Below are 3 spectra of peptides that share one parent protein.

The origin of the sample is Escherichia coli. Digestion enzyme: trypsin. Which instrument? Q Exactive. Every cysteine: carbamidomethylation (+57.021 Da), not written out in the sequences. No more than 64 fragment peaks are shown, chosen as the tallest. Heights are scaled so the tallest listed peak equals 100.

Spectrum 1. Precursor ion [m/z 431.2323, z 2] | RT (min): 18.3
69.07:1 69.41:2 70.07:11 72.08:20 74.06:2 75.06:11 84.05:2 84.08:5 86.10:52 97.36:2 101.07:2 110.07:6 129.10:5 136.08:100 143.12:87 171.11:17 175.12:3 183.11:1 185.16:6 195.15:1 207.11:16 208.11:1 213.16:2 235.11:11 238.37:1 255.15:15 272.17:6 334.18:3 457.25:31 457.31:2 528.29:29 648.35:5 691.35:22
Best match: GIYAGQPR - firm
Matched peaks:
- 70.07: immonium P
- 84.05: immonium Q-NH3
- 86.10: immonium L/I
- 101.07: immonium Q
- 136.08: immonium Y
- 143.12: a(2)+
- 171.11: b(2)+
- 175.12: y(1)+
- 207.11: int. YA-CO
- 235.11: int. YA
- 255.15: y(2)-NH3+
- 272.17: y(2)+
- 334.18: b(3)+
- 457.25: y(4)+
- 528.29: y(5)+
- 691.35: y(6)+

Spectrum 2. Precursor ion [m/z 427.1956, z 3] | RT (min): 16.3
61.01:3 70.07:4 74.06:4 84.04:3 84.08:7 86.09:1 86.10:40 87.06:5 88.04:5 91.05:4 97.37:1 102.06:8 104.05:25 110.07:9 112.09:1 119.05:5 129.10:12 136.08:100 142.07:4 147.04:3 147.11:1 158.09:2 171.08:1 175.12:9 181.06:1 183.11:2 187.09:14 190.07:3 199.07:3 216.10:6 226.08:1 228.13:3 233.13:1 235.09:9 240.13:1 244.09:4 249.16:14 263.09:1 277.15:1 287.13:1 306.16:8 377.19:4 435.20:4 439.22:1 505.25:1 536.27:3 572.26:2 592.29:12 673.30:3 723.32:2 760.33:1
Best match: YLNESTHEMR - firm
Matched peaks:
- 74.06: immonium T
- 84.04: immonium E-H2O
- 86.10: immonium L/I
- 87.06: immonium N
- 102.06: immonium E
- 104.05: immonium M
- 110.07: immonium H
- 112.09: immonium R-NH3
- 136.08: immonium Y
- 158.09: y(1)-NH3+
- 175.12: y(1)+
- 216.10: int. NE-CO
- 226.08: int. NE-H2O
- 228.13: int. LN
- 244.09: int. NE
- 249.16: a(2)+
- 277.15: b(2)+
- 306.16: y(2)+
- 435.20: y(3)+
- 572.26: y(4)+
- 673.30: y(5)+
- 760.33: y(6)+
Further peaks fit a co-eluting peptide: MMSQAMR [z=2] - b(2)+ 263.09, y(3)+ 377.19, y(4)+ 505.25, y(5)+ 592.29, y(6)+ 723.32

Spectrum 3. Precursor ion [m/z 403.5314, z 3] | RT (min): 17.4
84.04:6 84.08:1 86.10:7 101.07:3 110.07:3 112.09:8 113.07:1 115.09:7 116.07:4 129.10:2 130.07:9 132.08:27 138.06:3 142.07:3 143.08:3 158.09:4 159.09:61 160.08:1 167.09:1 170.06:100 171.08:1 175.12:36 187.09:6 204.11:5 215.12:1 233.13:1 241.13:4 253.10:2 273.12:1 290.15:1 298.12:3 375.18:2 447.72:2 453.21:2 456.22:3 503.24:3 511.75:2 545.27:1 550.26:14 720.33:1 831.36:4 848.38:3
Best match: WQSTRPYDR - firm
Matched peaks:
- 84.04: immonium Q-NH3
- 101.07: immonium Q
- 112.09: immonium R-NH3
- 158.09: y(1)-NH3+
- 159.09: immonium W
- 175.12: y(1)+
- 273.12: y(2)-NH3+
- 290.15: y(2)+
- 298.12: b(2)-NH3+
- 447.72: y(7)++
- 453.21: y(3)+
- 503.24: y(8)-NH3++
- 511.75: y(8)++
- 550.26: y(4)+

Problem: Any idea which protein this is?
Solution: Fe(3+) dicitrate transport protein FecA (fecA, P13036).

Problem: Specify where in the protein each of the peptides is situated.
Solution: WQSTRPYDR (357-365), YLNESTHEMR (443-452), GIYAGQPR (757-764).

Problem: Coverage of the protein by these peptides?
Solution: The peptides cover 27 of the 774 residues, i.e. 3%.